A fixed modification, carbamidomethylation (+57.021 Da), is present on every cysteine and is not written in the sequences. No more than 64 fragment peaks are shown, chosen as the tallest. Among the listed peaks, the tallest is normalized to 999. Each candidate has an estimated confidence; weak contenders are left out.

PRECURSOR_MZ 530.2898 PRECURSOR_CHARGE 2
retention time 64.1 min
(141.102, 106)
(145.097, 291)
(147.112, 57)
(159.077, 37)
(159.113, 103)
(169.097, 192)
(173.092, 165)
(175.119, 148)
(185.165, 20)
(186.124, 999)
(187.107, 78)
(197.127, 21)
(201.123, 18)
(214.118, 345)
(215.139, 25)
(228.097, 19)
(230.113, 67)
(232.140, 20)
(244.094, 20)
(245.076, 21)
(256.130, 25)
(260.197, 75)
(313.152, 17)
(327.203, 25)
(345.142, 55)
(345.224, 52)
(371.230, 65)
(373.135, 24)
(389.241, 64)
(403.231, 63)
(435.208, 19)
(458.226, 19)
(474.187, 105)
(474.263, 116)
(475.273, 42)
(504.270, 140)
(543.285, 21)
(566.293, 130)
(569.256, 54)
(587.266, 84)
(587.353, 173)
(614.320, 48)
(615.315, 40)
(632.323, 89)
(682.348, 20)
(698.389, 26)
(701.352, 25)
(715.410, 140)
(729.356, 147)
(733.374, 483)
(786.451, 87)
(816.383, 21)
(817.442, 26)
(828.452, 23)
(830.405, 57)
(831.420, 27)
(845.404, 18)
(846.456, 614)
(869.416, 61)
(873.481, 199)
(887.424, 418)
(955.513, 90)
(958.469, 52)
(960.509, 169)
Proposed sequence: VSSAQIELGR
Assignment confidence: highly likely
Calculated mass: 1058.5720 Da
Intensity explained: 22%
Bonds covered: 9 of 9
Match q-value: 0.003
Source protein: CcpA protein (ccpA, Q6MPF1)
Residues: 64-73
Protein's organism: Bdellovibrio bacteriovorus
Neutral mass: 1058.565 Da
Order not fixed by the main ion series: none
Assignments: y8 at 873.481, b2-H2O at 169.097, y5 at 587.353, y9 at 960.509, y1 at 175.119, y6 at 715.410, y4 at 474.263, a2 at 159.113, y7 at 786.451, b2 at 187.107, y3 at 345.224, y6-NH3 at 698.389, b3-H2O at 256.130, b8 at 828.452, y2 at 232.140

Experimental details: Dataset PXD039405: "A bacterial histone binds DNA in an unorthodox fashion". Recorded for this sample: organism: Bdellovibrio bacteriovorus; material: cells; extract: whole cell extract; method: Q Exactive, HCD, 120 min gradient. The protease here was trypsin. Note that fragmentation was by HCD.